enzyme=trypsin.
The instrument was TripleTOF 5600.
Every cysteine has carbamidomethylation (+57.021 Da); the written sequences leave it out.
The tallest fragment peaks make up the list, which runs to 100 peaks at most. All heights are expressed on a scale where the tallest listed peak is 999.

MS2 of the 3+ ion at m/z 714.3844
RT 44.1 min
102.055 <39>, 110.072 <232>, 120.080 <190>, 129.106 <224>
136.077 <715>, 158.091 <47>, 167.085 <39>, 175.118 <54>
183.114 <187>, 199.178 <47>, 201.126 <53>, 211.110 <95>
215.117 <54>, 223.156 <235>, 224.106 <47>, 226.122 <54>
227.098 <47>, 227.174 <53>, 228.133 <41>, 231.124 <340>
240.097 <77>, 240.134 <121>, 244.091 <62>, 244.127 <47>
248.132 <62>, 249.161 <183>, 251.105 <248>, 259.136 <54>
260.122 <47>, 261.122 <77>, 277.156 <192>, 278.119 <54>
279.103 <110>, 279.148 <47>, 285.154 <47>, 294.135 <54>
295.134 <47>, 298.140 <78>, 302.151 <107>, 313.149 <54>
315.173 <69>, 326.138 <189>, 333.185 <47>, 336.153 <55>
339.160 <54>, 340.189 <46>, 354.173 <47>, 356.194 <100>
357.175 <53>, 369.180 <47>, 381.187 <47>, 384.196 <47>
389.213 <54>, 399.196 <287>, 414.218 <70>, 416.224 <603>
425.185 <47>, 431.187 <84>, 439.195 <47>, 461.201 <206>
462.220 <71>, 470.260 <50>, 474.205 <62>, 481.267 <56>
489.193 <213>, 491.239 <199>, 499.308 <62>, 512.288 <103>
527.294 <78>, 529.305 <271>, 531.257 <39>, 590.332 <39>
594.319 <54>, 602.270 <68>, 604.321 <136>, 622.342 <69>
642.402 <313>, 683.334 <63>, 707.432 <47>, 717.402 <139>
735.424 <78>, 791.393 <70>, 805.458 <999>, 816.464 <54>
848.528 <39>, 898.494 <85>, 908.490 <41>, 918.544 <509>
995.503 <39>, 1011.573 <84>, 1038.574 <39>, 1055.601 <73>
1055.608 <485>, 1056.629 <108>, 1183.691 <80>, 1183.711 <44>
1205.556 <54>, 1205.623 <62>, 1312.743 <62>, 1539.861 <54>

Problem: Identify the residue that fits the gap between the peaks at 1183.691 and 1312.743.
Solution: Measured gap 129.052 versus residue mass 129.043: a match to glutamate (E).

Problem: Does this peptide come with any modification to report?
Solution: Yes. Mods: cyclisation to pyroglutamate on the N-terminus.

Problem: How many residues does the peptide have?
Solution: 18 residues.

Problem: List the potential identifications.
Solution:
  [Gln->pyro-Glu]-QVDYLINEKHIYLLPSGR (prob. 99%)

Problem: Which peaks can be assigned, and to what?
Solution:
805.458 → y7
136.077 → Y immonium
416.224 → y4
918.544 → y8
642.402 → y6
399.196 → y4-NH3
529.305 → y5
110.072 → H immonium
489.193 → b4
461.201 → a4
277.156 → internal YL
326.138 → b3
183.114 → a2
249.161 → internal YL-CO
302.151 → y3-NH3
512.288 → y5-NH3
211.110 → b2
1183.691 → y10
298.140 → a3
527.294 → internal HIYL
1055.601 → y9
602.270 → b5
244.091 → internal NE
1312.743 → y11
175.118 → y1
215.117 → y2-NH3
1539.861 → y13
227.174 → internal LI
357.175 → internal INE
470.260 → internal LINE
158.091 → y1-NH3
228.133 → internal IN
1038.574 → y9-NH3
102.055 → E immonium

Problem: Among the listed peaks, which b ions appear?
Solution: b2, b3, b4 and b5.

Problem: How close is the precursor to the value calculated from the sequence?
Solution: The m/z calculates to 714.3845, so the error is -0.1 ppm.

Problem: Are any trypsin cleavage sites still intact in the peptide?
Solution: The enzyme failed to cut after K9, giving a count of 1.

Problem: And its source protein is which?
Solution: Aspartate aminotransferase (GOT1, A0A5F9CJY4), residues 399 to 416.